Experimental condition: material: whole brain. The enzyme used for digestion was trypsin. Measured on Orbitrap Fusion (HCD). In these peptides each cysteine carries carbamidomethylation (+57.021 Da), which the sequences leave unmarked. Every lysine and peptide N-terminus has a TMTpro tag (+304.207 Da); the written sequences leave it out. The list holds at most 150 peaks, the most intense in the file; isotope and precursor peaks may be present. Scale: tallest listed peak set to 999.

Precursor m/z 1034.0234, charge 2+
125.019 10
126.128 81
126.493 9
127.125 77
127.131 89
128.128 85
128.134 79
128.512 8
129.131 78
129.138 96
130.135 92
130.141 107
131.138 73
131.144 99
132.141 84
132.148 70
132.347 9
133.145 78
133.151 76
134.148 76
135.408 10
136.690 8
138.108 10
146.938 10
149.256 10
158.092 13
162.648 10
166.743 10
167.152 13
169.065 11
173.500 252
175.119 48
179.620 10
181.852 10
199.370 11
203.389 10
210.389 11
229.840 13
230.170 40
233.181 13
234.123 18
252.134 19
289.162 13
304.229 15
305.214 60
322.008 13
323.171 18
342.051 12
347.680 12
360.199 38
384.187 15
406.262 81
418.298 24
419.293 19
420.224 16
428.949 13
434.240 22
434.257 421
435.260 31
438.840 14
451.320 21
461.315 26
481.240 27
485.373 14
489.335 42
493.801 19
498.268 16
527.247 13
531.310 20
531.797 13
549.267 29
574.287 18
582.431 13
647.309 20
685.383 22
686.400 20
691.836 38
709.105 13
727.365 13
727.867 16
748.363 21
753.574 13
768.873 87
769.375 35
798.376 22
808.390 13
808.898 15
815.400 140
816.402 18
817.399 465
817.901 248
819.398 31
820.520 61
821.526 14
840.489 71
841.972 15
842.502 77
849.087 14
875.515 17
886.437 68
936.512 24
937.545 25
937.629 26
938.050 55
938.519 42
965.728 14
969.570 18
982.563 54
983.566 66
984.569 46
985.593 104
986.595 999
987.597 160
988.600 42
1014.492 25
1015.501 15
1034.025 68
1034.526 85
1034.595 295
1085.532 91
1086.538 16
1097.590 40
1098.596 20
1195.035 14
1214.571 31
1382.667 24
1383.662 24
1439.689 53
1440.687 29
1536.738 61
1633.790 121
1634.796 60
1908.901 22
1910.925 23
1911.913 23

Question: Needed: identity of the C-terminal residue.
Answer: R = arginine.

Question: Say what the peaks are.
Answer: {"175.119": "y1 +R", "289.162": "y3 +GG", "360.199": "y4 +A", "647.309": "y7 +GTE", "815.400": "y9 +PA", "886.437": "y10 +A", "1014.492": "y11 +Q", "1085.532": "y12 +A", "1214.571": "y13 +E", "1382.667": "y15 +PA", "691.836": "y15++", "1439.689": "y16 +G", "1536.738": "y17 +P", "768.873": "y17++", "1633.790": "y18 +P", "817.399": "y18++", "434.257": "b1 +E", "531.310": "b2 +P", "685.383": "b4 +PG", "158.092": "y1-NH3", "798.376": "y9-NH3", "808.390": "y18-H2O++", "406.262": "a1", "1034.025": "p++", "252.134": "int PPG", "323.171": "int PGPA", "420.224": "int PPGPA", "527.247": "int PAGTEA", "549.267": "int PPGPAE", "305.214": "cleaved tag", "126.128": "tag reporter", "127.125": "tag reporter", "127.131": "tag reporter", "128.128": "tag reporter", "128.134": "tag reporter", "129.131": "tag reporter", "129.138": "tag reporter", "130.135": "tag reporter", "130.141": "tag reporter", "131.138": "tag reporter", "131.144": "tag reporter", "132.141": "tag reporter", "132.148": "tag reporter", "133.145": "tag reporter", "133.151": "tag reporter", "134.148": "tag reporter", "435.260": "b1 isotope", "769.375": "y17++ isotope", "808.898": "y18-H2O++ isotope", "816.402": "y9 isotope", "817.901": "y18++ isotope", "1015.501": "y11 isotope", "1034.526": "p++ isotope", "1086.538": "y12 isotope", "1383.662": "y15 isotope", "1440.687": "y16 isotope", "1634.796": "y18 isotope"}

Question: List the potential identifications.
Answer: EPPGPAEAQAPAGTEAGGR
Confidence in the match: secure, 99%

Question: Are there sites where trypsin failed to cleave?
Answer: There are none.

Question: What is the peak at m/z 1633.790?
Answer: m/z 1633.790 is y18: the last 18 residues (PPGPAEAQAPAGTEAGGR), charge 1+.

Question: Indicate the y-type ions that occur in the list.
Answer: y1, y3, y4, y7, y9, y10, y11, y12, y13, y15, y16, y17 and y18.

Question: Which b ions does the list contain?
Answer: b1, b2 and b4.